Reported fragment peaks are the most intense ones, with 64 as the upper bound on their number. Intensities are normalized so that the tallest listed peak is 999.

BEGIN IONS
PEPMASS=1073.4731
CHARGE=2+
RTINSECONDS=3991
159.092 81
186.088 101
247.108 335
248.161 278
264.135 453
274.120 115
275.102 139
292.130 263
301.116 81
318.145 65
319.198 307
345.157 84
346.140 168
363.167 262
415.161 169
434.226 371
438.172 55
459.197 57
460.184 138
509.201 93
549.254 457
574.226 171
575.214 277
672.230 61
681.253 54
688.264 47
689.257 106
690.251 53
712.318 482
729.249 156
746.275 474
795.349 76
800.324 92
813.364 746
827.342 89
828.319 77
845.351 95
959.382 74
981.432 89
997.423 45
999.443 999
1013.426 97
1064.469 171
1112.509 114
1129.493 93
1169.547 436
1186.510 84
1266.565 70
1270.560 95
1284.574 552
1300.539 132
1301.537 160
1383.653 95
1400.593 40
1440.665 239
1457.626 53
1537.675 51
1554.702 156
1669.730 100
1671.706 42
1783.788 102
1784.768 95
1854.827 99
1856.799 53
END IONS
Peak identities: nothing assigned
Peptide candidates: none found
Precursor neutral mass: 2144.932 Da

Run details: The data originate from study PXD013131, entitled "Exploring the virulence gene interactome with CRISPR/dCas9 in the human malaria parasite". The sample comes from Plasmodium falciparum 3D7. The study identifies proteins associated with var virulence gene regulatory elements in Plasmodium falciparum by targeting a tagged, catalytically inactive Cas9 to var promoters or introns, cross-linking, and immunoprecipitating chromatin for label-free proteomics. A non-targeted dCas9 strain served as background control, with replicate immunoprecipitations per strain. Formaldehyde cross-linked ring-stage parasites, nuclear chromatin sonicated, anti-HA immunoprecipitation of dCas9-3HA, on-bead trypsin/LysC digestion, C18 StageTip desalting; nanoLC-MS/MS data-dependent label-free on Q Exactive HF-X. Conditions of this sample: strain: 3D7. The proteins had been digested by trypsin. Fragmentation was carried out by HCD, with Q Exactive HF-X as the instrument.